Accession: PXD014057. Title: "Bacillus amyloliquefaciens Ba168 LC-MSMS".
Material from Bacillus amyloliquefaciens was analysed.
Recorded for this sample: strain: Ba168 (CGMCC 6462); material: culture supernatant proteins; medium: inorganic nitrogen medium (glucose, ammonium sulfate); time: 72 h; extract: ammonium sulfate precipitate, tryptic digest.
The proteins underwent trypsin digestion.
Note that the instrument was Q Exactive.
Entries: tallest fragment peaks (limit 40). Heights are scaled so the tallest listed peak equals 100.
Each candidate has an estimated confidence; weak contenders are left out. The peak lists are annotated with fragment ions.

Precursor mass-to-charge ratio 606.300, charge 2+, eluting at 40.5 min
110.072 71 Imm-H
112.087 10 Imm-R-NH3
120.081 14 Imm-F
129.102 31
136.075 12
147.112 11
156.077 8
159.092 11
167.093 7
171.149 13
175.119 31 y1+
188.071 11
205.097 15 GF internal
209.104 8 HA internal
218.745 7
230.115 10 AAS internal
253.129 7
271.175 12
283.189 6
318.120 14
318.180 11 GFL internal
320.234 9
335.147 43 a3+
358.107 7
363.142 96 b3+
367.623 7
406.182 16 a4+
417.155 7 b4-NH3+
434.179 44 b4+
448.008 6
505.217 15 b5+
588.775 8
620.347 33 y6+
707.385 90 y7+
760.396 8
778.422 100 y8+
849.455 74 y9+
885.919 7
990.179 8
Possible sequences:
1) (-17.03)-QNHAASGFLAGR | 90%
Modified residues: cyclisation to pyroglutamate on the N-terminus | Chemical formula: C52H78N18O16 | Matched intensity: 76% | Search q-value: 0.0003 | Protein match: PQQ-binding-like beta-propeller repeat protein (PV946_07980, A0AAP4DIN9) | Residues: 42-53 | Taxon: Bacillus amyloliquefaciens | Measured neutral mass: 1210.585 Da | Order not fixed by the main ion series: Q1-H3, G7-G11